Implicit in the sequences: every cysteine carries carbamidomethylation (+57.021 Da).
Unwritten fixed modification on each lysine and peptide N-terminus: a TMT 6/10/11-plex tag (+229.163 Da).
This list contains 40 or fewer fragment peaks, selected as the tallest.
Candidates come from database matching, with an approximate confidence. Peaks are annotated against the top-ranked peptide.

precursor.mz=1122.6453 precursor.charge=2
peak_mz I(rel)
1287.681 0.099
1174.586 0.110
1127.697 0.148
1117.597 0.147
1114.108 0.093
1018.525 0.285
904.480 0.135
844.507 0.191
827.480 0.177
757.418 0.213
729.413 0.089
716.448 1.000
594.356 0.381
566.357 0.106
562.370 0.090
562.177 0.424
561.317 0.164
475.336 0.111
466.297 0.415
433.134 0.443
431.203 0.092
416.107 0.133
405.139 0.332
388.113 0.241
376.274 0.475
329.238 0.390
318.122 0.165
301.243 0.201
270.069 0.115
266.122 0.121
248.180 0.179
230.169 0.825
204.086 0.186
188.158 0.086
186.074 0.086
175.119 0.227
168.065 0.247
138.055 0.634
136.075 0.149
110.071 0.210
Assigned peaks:
376.27: y_1 +K
475.34: y_2 +V
562.37: y_3 +S
716.45: y_5 +PG
844.51: y_6 +Q
1127.70: y_9 +GLI
329.24: b_1 +V
466.30: b_2 +H
594.36: b_3 +Q
757.42: b_4 +Y
904.48: b_5 +F
1018.53: b_6 +N
1117.60: b_7 +V
827.48: y_6-NH3
301.24: a_1
566.36: a_3
266.12: internal-HQ
110.07: imm. H
136.08: imm. Y
230.17: intact tag
Call: VHQYFNVGLIQPGSVK - 99%
Elemental formula: C99[13C]8H168N24[15N]2O26
Calculated monoisotopic mass: 2243.2832 Da
Precursor error: -3.2 ppm
Share of listed intensity explained: 58%
Backbone bonds with an ion: 12 of 15
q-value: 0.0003
Protein match: Complement C3 (C3, A0ABI8ASN1)
Species: Felis catus
Order not shown by the fragments: G8-I10, P12-G13

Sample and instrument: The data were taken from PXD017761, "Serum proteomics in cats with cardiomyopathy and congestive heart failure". Sample from Felis catus. Proteins were digested with trypsin. Mass spectrometer: Q Exactive.